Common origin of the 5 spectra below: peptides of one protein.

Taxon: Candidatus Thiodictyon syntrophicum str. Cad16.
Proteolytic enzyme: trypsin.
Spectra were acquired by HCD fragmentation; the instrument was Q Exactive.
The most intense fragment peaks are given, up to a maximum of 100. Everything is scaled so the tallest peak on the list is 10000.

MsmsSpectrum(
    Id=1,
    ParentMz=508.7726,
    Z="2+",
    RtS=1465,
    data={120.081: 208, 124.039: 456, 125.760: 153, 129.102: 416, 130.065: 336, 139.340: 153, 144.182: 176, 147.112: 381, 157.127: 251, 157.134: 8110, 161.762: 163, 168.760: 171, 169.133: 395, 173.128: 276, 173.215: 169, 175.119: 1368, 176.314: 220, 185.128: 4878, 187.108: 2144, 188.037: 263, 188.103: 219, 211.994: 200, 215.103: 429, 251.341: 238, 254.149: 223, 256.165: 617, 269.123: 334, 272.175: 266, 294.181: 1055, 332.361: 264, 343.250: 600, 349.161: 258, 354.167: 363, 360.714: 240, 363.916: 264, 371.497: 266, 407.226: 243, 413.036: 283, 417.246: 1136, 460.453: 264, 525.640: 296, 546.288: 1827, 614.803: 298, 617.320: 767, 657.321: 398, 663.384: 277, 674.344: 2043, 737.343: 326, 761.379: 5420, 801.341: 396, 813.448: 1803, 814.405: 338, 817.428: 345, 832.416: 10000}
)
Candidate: ALASQELER, probability 0.99
Interpreted peaks:
a2 157.134
y1 175.119
b2 185.128
b3 256.165
y3 417.246
y4 546.288
y5-NH3 657.321
y5 674.344
y6 761.379
y7-H2O 814.405
y7 832.416

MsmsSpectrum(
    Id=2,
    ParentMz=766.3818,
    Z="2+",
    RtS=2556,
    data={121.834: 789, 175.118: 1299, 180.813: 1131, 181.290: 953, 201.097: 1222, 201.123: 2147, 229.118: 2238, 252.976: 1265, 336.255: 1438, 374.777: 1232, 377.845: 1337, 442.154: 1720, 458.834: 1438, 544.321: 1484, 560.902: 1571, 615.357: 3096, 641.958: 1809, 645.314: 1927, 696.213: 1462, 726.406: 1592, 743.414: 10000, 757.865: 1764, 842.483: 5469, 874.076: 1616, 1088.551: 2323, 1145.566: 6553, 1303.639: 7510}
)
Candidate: VESAGDMVQAQQLR, probability 0.99
Interpreted peaks:
y1 175.118
a2 201.123
b2 229.118
y4 544.321
y5 615.357
y6 743.414
prec-NH3++ 757.865
y7 842.483
y9 1088.551
y10 1145.566
y12 1303.639

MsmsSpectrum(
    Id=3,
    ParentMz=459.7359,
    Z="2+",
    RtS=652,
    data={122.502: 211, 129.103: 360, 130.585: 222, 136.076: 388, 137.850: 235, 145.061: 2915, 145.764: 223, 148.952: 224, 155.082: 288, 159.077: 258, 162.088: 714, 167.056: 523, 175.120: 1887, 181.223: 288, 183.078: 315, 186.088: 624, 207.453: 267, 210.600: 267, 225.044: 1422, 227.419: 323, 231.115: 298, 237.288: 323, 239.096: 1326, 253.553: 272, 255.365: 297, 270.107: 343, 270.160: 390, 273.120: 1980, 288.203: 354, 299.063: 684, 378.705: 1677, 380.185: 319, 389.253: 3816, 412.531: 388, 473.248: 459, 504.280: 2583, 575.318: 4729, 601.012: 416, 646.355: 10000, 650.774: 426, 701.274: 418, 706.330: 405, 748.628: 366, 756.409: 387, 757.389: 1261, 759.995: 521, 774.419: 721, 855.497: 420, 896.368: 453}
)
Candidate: SGQAADTLR, probability 0.99
Interpreted peaks:
b2 145.061
y1 175.120
internal-GQ 186.088
b3 273.120
y2 288.203
y7-H2O++ 378.705
y3 389.253
y4 504.280
y5 575.318
y6 646.355
y7-H2O 756.409
y7-NH3 757.389
y7 774.419

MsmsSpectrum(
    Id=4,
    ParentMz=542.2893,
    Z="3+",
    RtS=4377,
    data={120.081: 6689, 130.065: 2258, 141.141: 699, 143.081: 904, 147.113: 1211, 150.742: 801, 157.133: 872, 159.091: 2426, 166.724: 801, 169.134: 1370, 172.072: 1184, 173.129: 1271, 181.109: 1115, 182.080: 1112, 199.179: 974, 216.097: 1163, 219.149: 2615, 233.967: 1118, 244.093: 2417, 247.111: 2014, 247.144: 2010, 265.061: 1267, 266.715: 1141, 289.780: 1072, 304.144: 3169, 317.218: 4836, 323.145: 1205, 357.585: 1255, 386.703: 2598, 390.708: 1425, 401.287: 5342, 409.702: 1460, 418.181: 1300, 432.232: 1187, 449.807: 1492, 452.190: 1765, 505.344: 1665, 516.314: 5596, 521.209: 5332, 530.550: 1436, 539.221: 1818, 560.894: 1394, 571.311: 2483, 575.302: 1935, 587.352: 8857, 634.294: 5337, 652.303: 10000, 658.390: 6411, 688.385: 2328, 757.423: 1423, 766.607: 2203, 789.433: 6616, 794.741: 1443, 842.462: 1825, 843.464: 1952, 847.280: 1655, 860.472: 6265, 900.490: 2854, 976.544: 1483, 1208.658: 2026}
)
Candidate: HANESLIATIEEGLK, probability 0.99
Interpreted peaks:
y1 147.113
a2 181.109
y3 317.218
b3 323.145
y7-NH3++ 386.703
b4 452.190
b5-H2O 521.209
b5 539.221
y5 575.302
b6-H2O 634.294
b6 652.303
y6 688.385
y7 789.433
y8-H2O 842.462
y8-H2O isotope 843.464
y8 860.472

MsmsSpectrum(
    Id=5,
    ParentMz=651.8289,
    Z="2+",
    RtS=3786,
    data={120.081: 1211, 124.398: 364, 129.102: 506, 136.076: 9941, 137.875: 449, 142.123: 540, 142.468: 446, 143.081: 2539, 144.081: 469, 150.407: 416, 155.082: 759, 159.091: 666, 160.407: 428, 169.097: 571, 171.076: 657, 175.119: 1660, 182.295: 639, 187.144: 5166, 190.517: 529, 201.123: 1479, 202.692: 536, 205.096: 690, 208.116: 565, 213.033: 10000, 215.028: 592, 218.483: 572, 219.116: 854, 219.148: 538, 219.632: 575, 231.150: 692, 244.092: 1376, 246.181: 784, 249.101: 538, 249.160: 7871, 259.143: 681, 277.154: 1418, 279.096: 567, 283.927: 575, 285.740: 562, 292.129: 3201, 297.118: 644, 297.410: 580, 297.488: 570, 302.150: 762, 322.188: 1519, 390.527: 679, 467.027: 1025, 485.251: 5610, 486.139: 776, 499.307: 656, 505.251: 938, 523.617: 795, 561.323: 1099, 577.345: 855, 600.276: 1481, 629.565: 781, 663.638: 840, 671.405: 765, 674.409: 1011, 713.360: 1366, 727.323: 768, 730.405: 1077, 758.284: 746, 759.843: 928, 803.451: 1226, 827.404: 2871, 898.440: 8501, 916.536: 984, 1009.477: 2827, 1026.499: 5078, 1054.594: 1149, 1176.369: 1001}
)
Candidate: LYQANLDYFR, probability 0.99
Interpreted peaks:
immonium F 120.081
immonium Y 136.076
y1 175.119
a2 249.160
b2-H2O 259.143
b2 277.154
internal-DY 279.096
internal-YQ 292.129
y2 322.188
y3 485.251
y4 600.276
y5 713.360
y6 827.404
y7 898.440
y8-NH3 1009.477
y8 1026.499

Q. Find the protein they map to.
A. Toxic anion resistance protein (THSYN_22235, A0A2K8UCS5).

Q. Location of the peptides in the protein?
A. LYQANLDYFR (163-172), VESAGDMVQAQQLR (200-213), SGQAADTLR (281-289), HANESLIATIEEGLK (329-343), ALASQELER (353-361).

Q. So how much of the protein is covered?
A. covered=57; length=395 residues; coverage=14%